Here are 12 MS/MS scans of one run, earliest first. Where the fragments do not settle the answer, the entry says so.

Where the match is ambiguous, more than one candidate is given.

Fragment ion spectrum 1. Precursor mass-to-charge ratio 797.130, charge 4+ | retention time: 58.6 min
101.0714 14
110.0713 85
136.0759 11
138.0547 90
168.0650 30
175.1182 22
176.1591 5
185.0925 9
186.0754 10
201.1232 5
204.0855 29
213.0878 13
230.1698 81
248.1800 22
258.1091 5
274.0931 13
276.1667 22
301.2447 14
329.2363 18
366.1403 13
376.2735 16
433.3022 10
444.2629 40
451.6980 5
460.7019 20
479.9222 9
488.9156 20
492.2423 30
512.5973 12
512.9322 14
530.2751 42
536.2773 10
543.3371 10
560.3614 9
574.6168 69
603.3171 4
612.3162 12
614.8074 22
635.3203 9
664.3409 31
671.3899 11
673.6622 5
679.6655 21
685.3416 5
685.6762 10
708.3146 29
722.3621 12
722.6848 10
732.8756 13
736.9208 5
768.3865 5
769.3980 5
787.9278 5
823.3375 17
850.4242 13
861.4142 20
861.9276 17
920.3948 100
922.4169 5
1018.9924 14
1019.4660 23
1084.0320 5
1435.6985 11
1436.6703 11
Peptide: (tmt)-GQN(deam)GVQREEVHAADLSDQVPDTDSETR at M+2 (leaning)
Identified fragments:
101.0714 14 Imm-Q
110.0713 85 Imm-H
136.0759 11 none
138.0547 90 none
168.0650 30 none
175.1182 22 y1
176.1591 5 none
185.0925 9 int(PD-28)
186.0754 10 none
201.1232 5 int(LS)
204.0855 29 none
213.0878 13 int(PD)
230.1698 81 intact tag
248.1800 22 none
258.1091 5 int(AAD)
274.0931 13 none
276.1667 22 y2
301.2447 14 none
329.2363 18 none
366.1403 13 none
376.2735 16 none
433.3022 10 none
444.2629 40 none
451.6980 5 y8-18^2
460.7019 20 y8^2
479.9222 9 none
488.9156 20 b11^3
492.2423 30 y4
512.5973 12 b12^3
512.9322 14 b12^3 iso1
530.2751 42 b3
536.2773 10 b13^3
543.3371 10 none
560.3614 9 none
574.6168 69 b14^3
603.3171 4 none
612.3162 12 b15^3
614.8074 22 b9^2
635.3203 9 none
664.3409 31 b10^2
671.3899 11 none
673.6622 5 none
679.6655 21 b17^3
685.3416 5 none
685.6762 10 none
708.3146 29 y6
722.3621 12 b18^3
722.6848 10 none
732.8756 13 b11^2
736.9208 5 none
768.3865 5 b12^2
769.3980 5 none
787.9278 5 none
823.3375 17 y7
850.4242 13 none
861.4142 20 b14^2
861.9276 17 none
920.3948 100 y8
922.4169 5 none
1018.9924 14 b17^2
1019.4660 23 y9
1084.0320 5 none
1435.6985 11 none
1436.6703 11 none

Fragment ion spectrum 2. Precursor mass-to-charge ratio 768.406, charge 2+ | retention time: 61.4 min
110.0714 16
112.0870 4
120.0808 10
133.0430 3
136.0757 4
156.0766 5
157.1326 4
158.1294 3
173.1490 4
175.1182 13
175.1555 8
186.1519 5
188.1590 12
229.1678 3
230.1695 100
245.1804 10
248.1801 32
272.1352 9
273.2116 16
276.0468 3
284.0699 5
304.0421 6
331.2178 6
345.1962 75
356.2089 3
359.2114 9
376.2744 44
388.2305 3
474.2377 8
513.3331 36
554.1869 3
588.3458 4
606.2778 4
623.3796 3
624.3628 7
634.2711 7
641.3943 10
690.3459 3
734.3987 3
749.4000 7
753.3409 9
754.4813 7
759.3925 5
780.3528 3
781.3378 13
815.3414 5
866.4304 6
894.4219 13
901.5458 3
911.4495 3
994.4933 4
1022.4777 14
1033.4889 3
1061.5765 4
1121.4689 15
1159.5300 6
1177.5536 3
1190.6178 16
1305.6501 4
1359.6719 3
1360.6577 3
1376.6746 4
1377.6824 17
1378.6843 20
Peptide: no peptide assigned

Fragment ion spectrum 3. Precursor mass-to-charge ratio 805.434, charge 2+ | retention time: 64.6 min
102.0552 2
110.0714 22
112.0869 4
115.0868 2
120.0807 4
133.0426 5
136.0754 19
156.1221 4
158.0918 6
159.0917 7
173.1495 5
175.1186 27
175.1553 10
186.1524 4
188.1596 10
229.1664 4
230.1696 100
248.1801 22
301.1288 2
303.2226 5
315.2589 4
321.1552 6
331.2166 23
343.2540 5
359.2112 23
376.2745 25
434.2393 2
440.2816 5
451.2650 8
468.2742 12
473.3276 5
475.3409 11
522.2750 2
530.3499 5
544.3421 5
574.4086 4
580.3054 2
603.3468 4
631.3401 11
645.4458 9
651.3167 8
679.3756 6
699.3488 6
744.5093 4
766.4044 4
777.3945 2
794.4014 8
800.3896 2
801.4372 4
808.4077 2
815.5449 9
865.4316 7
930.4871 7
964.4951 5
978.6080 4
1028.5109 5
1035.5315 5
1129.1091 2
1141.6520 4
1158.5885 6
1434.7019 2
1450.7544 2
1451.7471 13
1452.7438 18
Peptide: (tmt)-EHSLFSLDLYR at M+1 (confident)
Identified fragments:
102.0552 2 Imm-E
110.0714 22 Imm-H
112.0869 4 Imm-R-17
115.0868 2 none
120.0807 4 Imm-F
133.0426 5 none
136.0754 19 Imm-Y
156.1221 4 none
158.0918 6 y1-17
159.0917 7 none
173.1495 5 none
175.1186 27 y1
175.1553 10 none
186.1524 4 none
188.1596 10 none
229.1664 4 none
230.1696 100 intact tag
248.1801 22 none
301.1288 2 none
303.2226 5 none
315.2589 4 none
321.1552 6 y2-17
331.2166 23 a1
343.2540 5 none
359.2112 23 b1
376.2745 25 none
434.2393 2 y3-17
440.2816 5 none
451.2650 8 y3
468.2742 12 a2
473.3276 5 none
475.3409 11 none
522.2750 2 none
530.3499 5 none
544.3421 5 none
574.4086 4 none
580.3054 2 none
603.3468 4 none
631.3401 11 none
645.4458 9 none
651.3167 8 none
679.3756 6 y5
699.3488 6 none
744.5093 4 none
766.4044 4 y6
777.3945 2 none
794.4014 8 none
800.3896 2 none
801.4372 4 none
808.4077 2 none
815.5449 9 none
865.4316 7 none
930.4871 7 b6
964.4951 5 none
978.6080 4 none
1028.5109 5 none
1035.5315 5 none
1129.1091 2 none
1141.6520 4 none
1158.5885 6 b8
1434.7019 2 none
1450.7544 2 none
1451.7471 13 none
1452.7438 18 none

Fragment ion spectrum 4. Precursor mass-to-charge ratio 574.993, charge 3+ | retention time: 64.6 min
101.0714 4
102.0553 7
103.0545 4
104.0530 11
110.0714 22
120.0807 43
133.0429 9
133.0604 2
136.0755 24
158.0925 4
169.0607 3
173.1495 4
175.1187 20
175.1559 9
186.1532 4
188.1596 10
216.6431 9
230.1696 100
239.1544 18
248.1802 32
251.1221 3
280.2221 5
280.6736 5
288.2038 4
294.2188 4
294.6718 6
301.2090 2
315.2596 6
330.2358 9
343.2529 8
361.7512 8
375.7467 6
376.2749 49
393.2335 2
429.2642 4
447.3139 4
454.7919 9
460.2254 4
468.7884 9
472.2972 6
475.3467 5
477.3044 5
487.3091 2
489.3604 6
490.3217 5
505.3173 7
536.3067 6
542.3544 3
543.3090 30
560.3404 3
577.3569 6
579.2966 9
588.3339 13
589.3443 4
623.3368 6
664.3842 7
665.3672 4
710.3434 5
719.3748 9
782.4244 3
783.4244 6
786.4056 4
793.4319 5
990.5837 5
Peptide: (tmt)-K(tmt)YWYSC(cam)K(tmt) at M+1 (confident)
Identified fragments:
101.0714 4 none
102.0553 7 none
103.0545 4 none
104.0530 11 none
110.0714 22 none
120.0807 43 none
133.0429 9 Imm-C(cam)
133.0604 2 none
136.0755 24 Imm-Y
158.0925 4 none
169.0607 3 none
173.1495 4 none
175.1187 20 none
175.1559 9 none
186.1532 4 none
188.1596 10 none
216.6431 9 none
230.1696 100 intact tag
239.1544 18 none
248.1802 32 none
251.1221 3 none
280.2221 5 none
280.6736 5 none
288.2038 4 none
294.2188 4 b1^2
294.6718 6 none
301.2090 2 none
315.2596 6 none
330.2358 9 none
343.2529 8 none
361.7512 8 none
375.7467 6 b2^2
376.2749 49 y1
393.2335 2 none
429.2642 4 none
447.3139 4 none
454.7919 9 none
460.2254 4 none
468.7884 9 b3^2
472.2972 6 none
475.3467 5 none
477.3044 5 none
487.3091 2 none
489.3604 6 none
490.3217 5 none
505.3173 7 none
536.3067 6 y2
542.3544 3 none
543.3090 30 none
560.3404 3 none
577.3569 6 none
579.2966 9 none
588.3339 13 none
589.3443 4 none
623.3368 6 y3
664.3842 7 none
665.3672 4 none
710.3434 5 none
719.3748 9 none
782.4244 3 none
783.4244 6 none
786.4056 4 y4
793.4319 5 none
990.5837 5 none

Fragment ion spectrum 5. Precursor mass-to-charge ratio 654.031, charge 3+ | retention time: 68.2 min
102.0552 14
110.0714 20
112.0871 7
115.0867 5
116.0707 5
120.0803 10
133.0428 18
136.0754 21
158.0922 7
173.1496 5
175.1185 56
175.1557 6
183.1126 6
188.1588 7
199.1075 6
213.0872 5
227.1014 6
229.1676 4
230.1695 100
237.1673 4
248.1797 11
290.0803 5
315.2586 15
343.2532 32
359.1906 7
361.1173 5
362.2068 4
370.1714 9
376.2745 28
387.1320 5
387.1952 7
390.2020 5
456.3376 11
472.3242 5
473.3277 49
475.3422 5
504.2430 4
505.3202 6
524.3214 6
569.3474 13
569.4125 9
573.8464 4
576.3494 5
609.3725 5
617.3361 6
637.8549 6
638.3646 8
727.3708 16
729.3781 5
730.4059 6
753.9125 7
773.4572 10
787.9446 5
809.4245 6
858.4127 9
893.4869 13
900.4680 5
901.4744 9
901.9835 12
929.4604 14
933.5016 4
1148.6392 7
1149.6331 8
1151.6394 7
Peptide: (tmt)-LLIYGN(deam)GNRPSGVPDR at M+2 (tentative) or (tmt)-LLIYGNGNRPSGVPDR at M+3 (doubtful) or (tmt)-LLIYGNGN(deam)RPSGVPDR at M+2 (doubtful)
Identified fragments, taking the likeliest candidate:
102.0552 14 none
110.0714 20 none
112.0871 7 Imm-R-17
115.0867 5 none
116.0707 5 none
120.0803 10 none
133.0428 18 none
136.0754 21 Imm-Y
158.0922 7 y1-17
173.1496 5 none
175.1185 56 y1
175.1557 6 none
183.1126 6 none
188.1588 7 none
199.1075 6 none
213.0872 5 none
227.1014 6 none
229.1676 4 none
230.1695 100 intact tag
237.1673 4 none
248.1797 11 none
290.0803 5 none
315.2586 15 a1
343.2532 32 b1
359.1906 7 none
361.1173 5 none
362.2068 4 none
370.1714 9 y3-17
376.2745 28 none
387.1320 5 none
387.1952 7 y3
390.2020 5 none
456.3376 11 b2
472.3242 5 none
473.3277 49 none
475.3422 5 none
504.2430 4 none
505.3202 6 none
524.3214 6 none
569.3474 13 none
569.4125 9 none
573.8464 4 none
576.3494 5 none
609.3725 5 none
617.3361 6 none
637.8549 6 none
638.3646 8 none
727.3708 16 y7
729.3781 5 none
730.4059 6 none
753.9125 7 none
773.4572 10 none
787.9446 5 none
809.4245 6 none
858.4127 9 none
893.4869 13 none
900.4680 5 none
901.4744 9 none
901.9835 12 none
929.4604 14 none
933.5016 4 none
1148.6392 7 none
1149.6331 8 none
1151.6394 7 none

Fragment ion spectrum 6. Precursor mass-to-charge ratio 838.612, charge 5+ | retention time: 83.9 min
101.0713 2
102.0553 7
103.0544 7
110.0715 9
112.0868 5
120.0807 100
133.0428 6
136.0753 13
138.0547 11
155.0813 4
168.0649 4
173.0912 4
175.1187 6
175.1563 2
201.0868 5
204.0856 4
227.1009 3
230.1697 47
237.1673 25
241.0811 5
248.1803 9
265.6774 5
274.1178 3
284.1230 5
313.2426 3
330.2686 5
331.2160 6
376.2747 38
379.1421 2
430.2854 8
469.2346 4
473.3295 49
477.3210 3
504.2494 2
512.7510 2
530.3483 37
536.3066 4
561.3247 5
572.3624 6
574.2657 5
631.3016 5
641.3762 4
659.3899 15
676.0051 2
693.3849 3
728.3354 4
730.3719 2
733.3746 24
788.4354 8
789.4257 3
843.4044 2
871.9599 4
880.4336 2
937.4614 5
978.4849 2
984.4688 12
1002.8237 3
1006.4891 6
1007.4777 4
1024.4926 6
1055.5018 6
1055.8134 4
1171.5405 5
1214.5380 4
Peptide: (tmt)-TVMGDFGSFVDK(tmt)C(cam)C(cam)AAEDK(tmt)EAC(cam)FAEEGP(ox)K(tmt) at M+1 (leaning) or (tmt)-TVM(ox)GDFGSFVDK(tmt)C(cam)C(cam)AAEDK(tmt)EAC(cam)FAEEGPK(tmt) at M+1 (doubtful)
Identified fragments, taking the likeliest candidate:
101.0713 2 none
102.0553 7 Imm-E
103.0544 7 none
110.0715 9 none
112.0868 5 none
120.0807 100 Imm-F
133.0428 6 Imm-C(cam)
136.0753 13 none
138.0547 11 none
155.0813 4 none
168.0649 4 none
173.0912 4 none
175.1187 6 none
175.1563 2 none
201.0868 5 none
204.0856 4 none
227.1009 3 none
230.1697 47 intact tag
237.1673 25 none
241.0811 5 none
248.1803 9 none
265.6774 5 none
274.1178 3 none
284.1230 5 none
313.2426 3 none
330.2686 5 none
331.2160 6 b1
376.2747 38 y1
379.1421 2 int(AC(cam)F)
430.2854 8 b2
469.2346 4 none
473.3295 49 none
477.3210 3 none
504.2494 2 none
512.7510 2 none
530.3483 37 none
536.3066 4 none
561.3247 5 b3
572.3624 6 int(VDK(tmt))
574.2657 5 none
631.3016 5 none
641.3762 4 none
659.3899 15 none
676.0051 2 none
693.3849 3 none
728.3354 4 none
730.3719 2 none
733.3746 24 b5
788.4354 8 none
789.4257 3 none
843.4044 2 none
871.9599 4 b12^2
880.4336 2 b6
937.4614 5 b7
978.4849 2 none
984.4688 12 none
1002.8237 3 b21^3
1006.4891 6 y20^3
1007.4777 4 none
1024.4926 6 b8
1055.5018 6 y21^3
1055.8134 4 none
1171.5405 5 none
1214.5380 4 y17-18^2

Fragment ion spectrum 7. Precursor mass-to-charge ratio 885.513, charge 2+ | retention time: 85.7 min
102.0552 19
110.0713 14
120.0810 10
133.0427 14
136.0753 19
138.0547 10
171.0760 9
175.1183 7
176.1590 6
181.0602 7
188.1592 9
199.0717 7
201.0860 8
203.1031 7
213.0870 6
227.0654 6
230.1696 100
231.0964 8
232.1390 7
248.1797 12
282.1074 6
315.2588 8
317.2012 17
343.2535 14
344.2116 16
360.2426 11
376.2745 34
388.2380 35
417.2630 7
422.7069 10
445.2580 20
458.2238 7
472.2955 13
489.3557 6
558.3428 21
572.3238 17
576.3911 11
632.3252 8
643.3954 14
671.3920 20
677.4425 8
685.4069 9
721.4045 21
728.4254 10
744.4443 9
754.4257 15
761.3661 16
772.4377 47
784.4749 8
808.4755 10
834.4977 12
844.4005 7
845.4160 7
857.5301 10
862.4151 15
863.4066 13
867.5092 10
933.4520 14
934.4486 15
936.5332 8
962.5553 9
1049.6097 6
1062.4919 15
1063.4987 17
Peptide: (tmt)-NTLYLQMTSLK(tmt) (leaning)
Identified fragments:
102.0552 19 none
110.0713 14 none
120.0810 10 none
133.0427 14 none
136.0753 19 Imm-Y
138.0547 10 none
171.0760 9 none
175.1183 7 none
176.1590 6 none
181.0602 7 none
188.1592 9 none
199.0717 7 none
201.0860 8 none
203.1031 7 none
213.0870 6 none
227.0654 6 none
230.1696 100 intact tag
231.0964 8 none
232.1390 7 none
248.1797 12 none
282.1074 6 none
315.2588 8 none
317.2012 17 none
343.2535 14 none
344.2116 16 b1
360.2426 11 none
376.2745 34 y1
388.2380 35 none
417.2630 7 a2
422.7069 10 none
445.2580 20 b2
458.2238 7 none
472.2955 13 none
489.3557 6 y2
558.3428 21 b3
572.3238 17 none
576.3911 11 y3
632.3252 8 none
643.3954 14 none
671.3920 20 none
677.4425 8 y4
685.4069 9 none
721.4045 21 b4
728.4254 10 none
744.4443 9 none
754.4257 15 none
761.3661 16 none
772.4377 47 none
784.4749 8 none
808.4755 10 y5
834.4977 12 b5
844.4005 7 none
845.4160 7 none
857.5301 10 none
862.4151 15 none
863.4066 13 none
867.5092 10 none
933.4520 14 none
934.4486 15 none
936.5332 8 y6
962.5553 9 b6
1049.6097 6 y7
1062.4919 15 none
1063.4987 17 none

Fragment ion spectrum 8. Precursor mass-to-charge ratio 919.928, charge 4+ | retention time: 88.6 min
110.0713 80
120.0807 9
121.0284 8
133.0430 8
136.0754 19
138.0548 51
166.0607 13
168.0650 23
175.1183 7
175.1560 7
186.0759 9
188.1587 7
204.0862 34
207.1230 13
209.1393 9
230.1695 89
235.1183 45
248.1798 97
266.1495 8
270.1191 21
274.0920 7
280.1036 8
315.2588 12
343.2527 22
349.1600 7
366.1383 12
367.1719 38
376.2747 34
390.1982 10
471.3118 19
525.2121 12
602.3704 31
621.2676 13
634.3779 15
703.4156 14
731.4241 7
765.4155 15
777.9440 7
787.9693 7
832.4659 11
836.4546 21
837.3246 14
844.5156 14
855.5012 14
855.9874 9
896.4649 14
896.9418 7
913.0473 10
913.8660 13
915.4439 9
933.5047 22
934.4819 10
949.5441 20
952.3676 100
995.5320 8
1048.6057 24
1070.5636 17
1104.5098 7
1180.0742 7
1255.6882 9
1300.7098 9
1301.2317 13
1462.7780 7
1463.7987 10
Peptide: (tmt)-C(cam)C(cam)ATDDPPAC(cam)YAHVFDEFK(tmt)PLVEEPHN (tentative)
Identified fragments:
110.0713 80 Imm-H
120.0807 9 Imm-F
121.0284 8 none
133.0430 8 Imm-C(cam)
136.0754 19 Imm-Y
138.0548 51 none
166.0607 13 none
168.0650 23 none
175.1183 7 none
175.1560 7 none
186.0759 9 none
188.1587 7 none
204.0862 34 none
207.1230 13 none
209.1393 9 none
230.1695 89 intact tag
235.1183 45 none
248.1798 97 none
266.1495 8 int(PPA)
270.1191 21 y2
274.0920 7 none
280.1036 8 none
315.2588 12 none
343.2527 22 none
349.1600 7 y3-18
366.1383 12 none
367.1719 38 y3
376.2747 34 none
390.1982 10 b1
471.3118 19 none
525.2121 12 none
602.3704 31 none
621.2676 13 b3
634.3779 15 int(EFK(tmt))
703.4156 14 none
731.4241 7 int(EFK(tmt)P)
765.4155 15 none
777.9440 7 none
787.9693 7 none
832.4659 11 none
836.4546 21 none
837.3246 14 none
844.5156 14 none
855.5012 14 none
855.9874 9 none
896.4649 14 none
896.9418 7 none
913.0473 10 none
913.8660 13 none
915.4439 9 none
933.5047 22 none
934.4819 10 none
949.5441 20 none
952.3676 100 b6
995.5320 8 none
1048.6057 24 none
1070.5636 17 none
1104.5098 7 none
1180.0742 7 none
1255.6882 9 none
1300.7098 9 none
1301.2317 13 none
1462.7780 7 none
1463.7987 10 none

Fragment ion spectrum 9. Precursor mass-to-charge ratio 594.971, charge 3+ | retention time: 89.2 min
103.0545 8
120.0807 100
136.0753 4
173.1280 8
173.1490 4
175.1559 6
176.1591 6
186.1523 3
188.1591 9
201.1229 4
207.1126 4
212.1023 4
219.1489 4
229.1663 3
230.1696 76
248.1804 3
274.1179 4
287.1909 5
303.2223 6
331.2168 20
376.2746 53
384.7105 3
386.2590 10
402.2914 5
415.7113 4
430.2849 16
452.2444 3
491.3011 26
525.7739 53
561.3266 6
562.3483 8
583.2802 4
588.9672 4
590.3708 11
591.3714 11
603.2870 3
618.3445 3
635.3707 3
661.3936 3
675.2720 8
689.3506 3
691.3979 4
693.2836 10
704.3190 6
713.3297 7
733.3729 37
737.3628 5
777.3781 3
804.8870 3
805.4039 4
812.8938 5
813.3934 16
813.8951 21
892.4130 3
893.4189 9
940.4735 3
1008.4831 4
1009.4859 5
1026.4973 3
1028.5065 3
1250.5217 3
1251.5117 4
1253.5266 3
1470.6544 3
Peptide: no peptide assigned

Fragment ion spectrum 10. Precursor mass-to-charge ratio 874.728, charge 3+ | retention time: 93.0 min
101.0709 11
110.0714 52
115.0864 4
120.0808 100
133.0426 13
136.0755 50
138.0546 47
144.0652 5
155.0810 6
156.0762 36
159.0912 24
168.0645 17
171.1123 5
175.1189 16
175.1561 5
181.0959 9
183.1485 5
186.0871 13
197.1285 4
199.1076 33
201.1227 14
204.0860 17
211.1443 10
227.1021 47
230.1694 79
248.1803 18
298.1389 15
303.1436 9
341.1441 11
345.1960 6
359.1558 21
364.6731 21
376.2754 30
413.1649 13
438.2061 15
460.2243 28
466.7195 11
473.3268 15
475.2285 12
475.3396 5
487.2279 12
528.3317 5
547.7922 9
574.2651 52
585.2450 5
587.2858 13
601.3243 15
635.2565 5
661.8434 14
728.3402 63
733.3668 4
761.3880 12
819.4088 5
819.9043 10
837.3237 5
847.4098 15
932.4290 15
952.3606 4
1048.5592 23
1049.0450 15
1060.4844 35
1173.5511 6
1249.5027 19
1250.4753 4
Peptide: (tmt)-DDNPGFGQLVTPEADAMC(cam)TAFH (confident)
Cleavage: one end was not made by the enzyme
Identified fragments:
101.0709 11 Imm-Q
110.0714 52 Imm-H
115.0864 4 none
120.0808 100 Imm-F
133.0426 13 Imm-C(cam)
136.0755 50 none
138.0546 47 none
144.0652 5 none
155.0810 6 none
156.0762 36 y1
159.0912 24 none
168.0645 17 none
171.1123 5 none
175.1189 16 none
175.1561 5 none
181.0959 9 none
183.1485 5 none
186.0871 13 none
197.1285 4 none
199.1076 33 none
201.1227 14 none
204.0860 17 none
211.1443 10 none
227.1021 47 none
230.1694 79 intact tag
248.1803 18 none
298.1389 15 int(PEA)
303.1436 9 y2
341.1441 11 none
345.1960 6 b1
359.1558 21 none
364.6731 21 none
376.2754 30 none
413.1649 13 int(PEAD)
438.2061 15 none
460.2243 28 b2
466.7195 11 none
473.3268 15 none
475.2285 12 y4
475.3396 5 none
487.2279 12 int(PGFGQ)
528.3317 5 none
547.7922 9 none
574.2651 52 b3
585.2450 5 none
587.2858 13 none
601.3243 15 none
635.2565 5 y5
661.8434 14 none
728.3402 63 b5
733.3668 4 none
761.3880 12 none
819.4088 5 none
819.9043 10 none
837.3237 5 none
847.4098 15 none
932.4290 15 b7
952.3606 4 y8
1048.5592 23 none
1049.0450 15 none
1060.4844 35 b8
1173.5511 6 none
1249.5027 19 y11
1250.4753 4 none

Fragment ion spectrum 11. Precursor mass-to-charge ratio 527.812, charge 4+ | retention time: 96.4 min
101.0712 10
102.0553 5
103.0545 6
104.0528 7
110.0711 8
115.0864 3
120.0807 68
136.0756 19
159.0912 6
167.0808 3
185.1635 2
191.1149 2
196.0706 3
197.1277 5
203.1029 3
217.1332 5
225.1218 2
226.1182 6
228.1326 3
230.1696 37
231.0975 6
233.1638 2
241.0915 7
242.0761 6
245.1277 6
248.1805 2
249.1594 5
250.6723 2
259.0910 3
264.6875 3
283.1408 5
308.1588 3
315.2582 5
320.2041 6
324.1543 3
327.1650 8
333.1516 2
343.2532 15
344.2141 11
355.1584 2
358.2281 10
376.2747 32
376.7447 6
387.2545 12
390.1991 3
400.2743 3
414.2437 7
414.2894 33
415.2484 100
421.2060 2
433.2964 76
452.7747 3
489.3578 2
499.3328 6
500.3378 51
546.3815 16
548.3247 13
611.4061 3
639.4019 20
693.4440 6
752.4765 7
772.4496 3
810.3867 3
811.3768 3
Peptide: (tmt)-IAPQLSTEELTFLGK(tmt) at M+3 (confident)
Identified fragments:
101.0712 10 Imm-Q
102.0553 5 Imm-E
103.0545 6 none
104.0528 7 none
110.0711 8 none
115.0864 3 none
120.0807 68 Imm-F
136.0756 19 none
159.0912 6 none
167.0808 3 none
185.1635 2 none
191.1149 2 none
196.0706 3 none
197.1277 5 none
203.1029 3 none
217.1332 5 none
225.1218 2 none
226.1182 6 none
228.1326 3 none
230.1696 37 intact tag
231.0975 6 none
233.1638 2 none
241.0915 7 none
242.0761 6 none
245.1277 6 none
248.1805 2 none
249.1594 5 none
250.6723 2 none
259.0910 3 none
264.6875 3 none
283.1408 5 none
308.1588 3 none
315.2582 5 a1
320.2041 6 none
324.1543 3 none
327.1650 8 none
333.1516 2 none
343.2532 15 b1
344.2141 11 none
355.1584 2 none
358.2281 10 none
376.2747 32 y1
376.7447 6 none
387.2545 12 none
390.1991 3 none
400.2743 3 none
414.2437 7 none
414.2894 33 b2
415.2484 100 none
421.2060 2 none
433.2964 76 y2
452.7747 3 none
489.3578 2 none
499.3328 6 none
500.3378 51 none
546.3815 16 y3
548.3247 13 none
611.4061 3 a4
639.4019 20 b4
693.4440 6 y4
752.4765 7 b5
772.4496 3 none
810.3867 3 none
811.3768 3 none

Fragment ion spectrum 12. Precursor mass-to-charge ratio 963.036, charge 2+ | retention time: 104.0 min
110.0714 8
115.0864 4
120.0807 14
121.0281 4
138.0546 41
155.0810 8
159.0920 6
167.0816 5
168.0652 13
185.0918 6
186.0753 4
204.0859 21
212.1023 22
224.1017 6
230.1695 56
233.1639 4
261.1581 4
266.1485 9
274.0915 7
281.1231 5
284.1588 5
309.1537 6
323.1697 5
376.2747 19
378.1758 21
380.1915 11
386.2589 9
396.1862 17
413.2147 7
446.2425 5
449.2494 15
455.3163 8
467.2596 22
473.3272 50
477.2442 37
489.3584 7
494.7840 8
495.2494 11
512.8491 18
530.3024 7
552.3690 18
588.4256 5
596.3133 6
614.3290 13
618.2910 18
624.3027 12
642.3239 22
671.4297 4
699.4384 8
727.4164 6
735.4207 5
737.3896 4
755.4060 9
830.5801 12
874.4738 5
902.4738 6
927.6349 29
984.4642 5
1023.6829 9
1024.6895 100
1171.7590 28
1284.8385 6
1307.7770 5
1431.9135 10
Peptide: (tmt)-SEGN(deam)TWLTAFVLK(tmt) (doubtful)
Identified fragments:
110.0714 8 none
115.0864 4 none
120.0807 14 Imm-F
121.0281 4 none
138.0546 41 none
155.0810 8 none
159.0920 6 Imm-W
167.0816 5 none
168.0652 13 none
185.0918 6 none
186.0753 4 none
204.0859 21 none
212.1023 22 none
224.1017 6 none
230.1695 56 intact tag
233.1639 4 none
261.1581 4 none
266.1485 9 none
274.0915 7 none
281.1231 5 none
284.1588 5 none
309.1537 6 none
323.1697 5 none
376.2747 19 y1
378.1758 21 none
380.1915 11 none
386.2589 9 none
396.1862 17 none
413.2147 7 none
446.2425 5 b2
449.2494 15 none
455.3163 8 none
467.2596 22 none
473.3272 50 none
477.2442 37 none
489.3584 7 y2
494.7840 8 none
495.2494 11 none
512.8491 18 none
530.3024 7 none
552.3690 18 none
588.4256 5 y3
596.3133 6 none
614.3290 13 none
618.2910 18 b4
624.3027 12 none
642.3239 22 none
671.4297 4 none
699.4384 8 none
727.4164 6 none
735.4207 5 none
737.3896 4 none
755.4060 9 none
830.5801 12 none
874.4738 5 none
902.4738 6 none
927.6349 29 none
984.4642 5 none
1023.6829 9 none
1024.6895 100 none
1171.7590 28 none
1284.8385 6 none
1307.7770 5 y9
1431.9135 10 none

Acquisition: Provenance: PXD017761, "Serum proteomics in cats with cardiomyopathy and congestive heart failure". The biological source of the sample is Felis catus. Digestion was done with trypsin. Run on Q Exactive.